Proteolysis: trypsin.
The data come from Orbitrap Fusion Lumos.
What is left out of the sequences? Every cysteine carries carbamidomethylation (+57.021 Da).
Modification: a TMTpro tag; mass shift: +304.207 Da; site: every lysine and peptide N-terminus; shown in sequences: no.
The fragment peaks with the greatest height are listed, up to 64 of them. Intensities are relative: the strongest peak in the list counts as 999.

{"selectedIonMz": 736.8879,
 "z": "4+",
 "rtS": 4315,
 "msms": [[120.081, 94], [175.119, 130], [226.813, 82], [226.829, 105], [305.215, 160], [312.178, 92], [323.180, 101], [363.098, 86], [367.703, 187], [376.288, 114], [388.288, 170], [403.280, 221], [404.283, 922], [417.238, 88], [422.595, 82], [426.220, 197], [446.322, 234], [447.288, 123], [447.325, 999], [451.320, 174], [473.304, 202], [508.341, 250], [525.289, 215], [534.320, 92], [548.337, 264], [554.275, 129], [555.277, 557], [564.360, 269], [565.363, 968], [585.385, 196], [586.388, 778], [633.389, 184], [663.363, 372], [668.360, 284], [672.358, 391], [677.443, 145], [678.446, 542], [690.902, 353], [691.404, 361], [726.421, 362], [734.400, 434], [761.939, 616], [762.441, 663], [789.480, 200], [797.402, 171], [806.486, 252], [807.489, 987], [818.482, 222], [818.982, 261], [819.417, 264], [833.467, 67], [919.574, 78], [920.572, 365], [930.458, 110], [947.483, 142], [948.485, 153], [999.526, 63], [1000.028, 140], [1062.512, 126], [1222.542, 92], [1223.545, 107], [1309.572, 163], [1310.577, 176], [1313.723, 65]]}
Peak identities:
- immonium F, 120.081
- y_1, 175.119
- cleaved tag, 305.215
- y_2, 312.178
- internal SCD, 363.098
- y_3, 426.220
- b_2, 447.288
- y_4, 525.289
- b_3, 534.320
- b_7^2, 633.389
- b_4, 663.363
- y_5, 672.358
- b_8^2, 690.902
- b_8^2 isotope, 691.404
- b_9^2, 726.421
- b_5, 734.400
- b_10^2, 761.939
- b_10^2 isotope, 762.441
- b_11^2, 818.482
- b_11^2 isotope, 818.982
- b_6, 833.467
- y_7-NH3, 930.458
- y_7, 947.483
- y_7 isotope, 948.485
- b_14^2, 999.526
- b_14^2 isotope, 1000.028
- y_8, 1062.512
- y_9, 1222.542
- y_9 isotope, 1223.545
- y_10, 1309.572
- y_10 isotope, 1310.577
Peptide: AASEAVKDAALSCDQFFVNHR
Conf.: 99%
Modified residues: only the fixed ones | Monoisotopic mass: 2943.5158 Da | Mass error: +2.3 ppm | Matched intensity: 39% | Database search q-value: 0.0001 | Residues the ladder does not order: A1-A2, Q15-F16